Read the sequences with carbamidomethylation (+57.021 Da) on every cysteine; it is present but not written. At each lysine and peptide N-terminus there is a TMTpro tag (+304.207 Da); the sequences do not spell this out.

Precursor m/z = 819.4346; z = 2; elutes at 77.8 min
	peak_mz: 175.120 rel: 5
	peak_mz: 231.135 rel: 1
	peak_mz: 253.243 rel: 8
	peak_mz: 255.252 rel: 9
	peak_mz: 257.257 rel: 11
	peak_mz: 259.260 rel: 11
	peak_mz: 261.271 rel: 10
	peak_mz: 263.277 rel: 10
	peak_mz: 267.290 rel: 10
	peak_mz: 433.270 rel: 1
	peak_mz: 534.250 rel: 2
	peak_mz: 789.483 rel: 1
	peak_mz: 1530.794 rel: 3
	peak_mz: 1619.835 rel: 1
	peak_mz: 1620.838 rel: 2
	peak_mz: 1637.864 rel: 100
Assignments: 175.120 -> y1 +R | 534.250 -> y4 +TEE | 433.270 -> b1 +Q | 789.483 -> b5 | 1637.864 -> prec
Peptide: QVSGLTVDTEER - 90%
Elemental formula: C62[13C]7H117N17[15N]2O26 | Theoretical neutral mass: 1636.8593 Da | Intensity explained: 59% | Protein match: Eukaryotic translation initiation factor 4 gamma, 3 (Eif4g3, A0A8C2N0C6) | Residues: 903-914 | Measured neutral mass: 1636.855 Da | Order taken from the database: V2-L5, T6-D8, T9-E11

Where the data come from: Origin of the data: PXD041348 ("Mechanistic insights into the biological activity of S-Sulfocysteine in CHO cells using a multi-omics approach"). Derived from Cricetulus griseus. Digestion protease: trypsin. Acquired on timsTOF Pro.